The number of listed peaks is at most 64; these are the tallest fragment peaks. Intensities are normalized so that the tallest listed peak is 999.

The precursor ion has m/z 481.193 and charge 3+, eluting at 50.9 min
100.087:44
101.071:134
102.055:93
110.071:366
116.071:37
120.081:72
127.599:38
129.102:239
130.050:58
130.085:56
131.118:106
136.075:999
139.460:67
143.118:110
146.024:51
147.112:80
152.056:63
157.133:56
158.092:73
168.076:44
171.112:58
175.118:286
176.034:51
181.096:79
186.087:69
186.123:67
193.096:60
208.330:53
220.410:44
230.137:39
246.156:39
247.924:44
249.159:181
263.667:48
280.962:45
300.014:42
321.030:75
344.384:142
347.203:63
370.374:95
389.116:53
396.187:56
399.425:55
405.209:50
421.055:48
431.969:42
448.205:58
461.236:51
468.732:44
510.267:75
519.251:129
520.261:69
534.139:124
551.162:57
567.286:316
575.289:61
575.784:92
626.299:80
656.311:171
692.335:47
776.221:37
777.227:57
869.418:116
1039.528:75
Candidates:
* HNDLENVGYTAR, carrying an iron(III) ion in place of three protons (+52.911 Da) at an undetermined site, highly likely, 90%
Protein: Alanine--tRNA ligase (alaS, Q8X3W8); Position in protein: 75-86
Ions assigned: imm. E 102.055; imm. H 110.071; imm. Y 136.075; y1-17 158.092; y1 175.118; y2 246.156; y3 347.203; y4 510.267; y5 567.286; b6 776.221

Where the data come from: A multicistronic plasmid carrying several genes relevant to a synthetic cell, forming a partial minimal genome, was expressed in the recombinant PURE cell-free system. Sample conditions: material: cell-free expression reaction (PURE system); time: 16 h at 37 °C; extract: tryptic digest. The digest was prepared with trypsin. Note that the instrument was Q Exactive.